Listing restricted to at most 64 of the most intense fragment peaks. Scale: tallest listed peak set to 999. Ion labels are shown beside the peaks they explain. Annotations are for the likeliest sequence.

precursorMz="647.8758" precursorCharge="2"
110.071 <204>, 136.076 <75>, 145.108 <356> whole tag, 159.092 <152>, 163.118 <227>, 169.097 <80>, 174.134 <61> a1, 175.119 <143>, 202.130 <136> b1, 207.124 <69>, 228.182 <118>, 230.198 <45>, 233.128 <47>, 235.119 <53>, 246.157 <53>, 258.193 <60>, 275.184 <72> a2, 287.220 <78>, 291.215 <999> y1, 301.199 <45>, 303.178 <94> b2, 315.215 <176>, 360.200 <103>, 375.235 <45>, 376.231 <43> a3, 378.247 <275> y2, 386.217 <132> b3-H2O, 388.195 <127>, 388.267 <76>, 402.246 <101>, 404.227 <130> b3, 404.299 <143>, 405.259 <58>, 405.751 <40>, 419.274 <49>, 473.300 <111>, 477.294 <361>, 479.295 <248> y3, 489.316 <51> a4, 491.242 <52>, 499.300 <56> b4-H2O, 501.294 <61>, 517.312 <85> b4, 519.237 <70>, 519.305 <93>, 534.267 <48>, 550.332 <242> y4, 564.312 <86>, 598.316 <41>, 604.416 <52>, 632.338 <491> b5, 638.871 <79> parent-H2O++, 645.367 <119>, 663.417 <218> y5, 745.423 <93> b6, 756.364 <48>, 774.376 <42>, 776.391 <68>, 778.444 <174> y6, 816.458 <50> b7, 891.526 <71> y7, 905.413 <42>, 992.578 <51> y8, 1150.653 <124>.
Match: [iTRAQ4plex]-GTTLDLATSK[iTRAQ4plex] [confident, 99%]
PTMs: an iTRAQ 4-plex tag on the N-terminus and an iTRAQ 4-plex tag on K10; Theoretical neutral mass: 1293.7384 Da; Matched intensity: 53%; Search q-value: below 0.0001; From protein: Protein deacetylase HDAC6 (Hdac6, Q9Z2V5); Residues: 916-925; Species: Mus musculus; Precursor neutral mass: 1293.737 Da; Order not shown by the fragments: none

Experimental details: Material from Mus musculus was analysed. Recorded for this sample: material: sperm; itraq mix: Cmtm4 knockout and wild type. Enzyme: trypsin. The instrument was Q Exactive.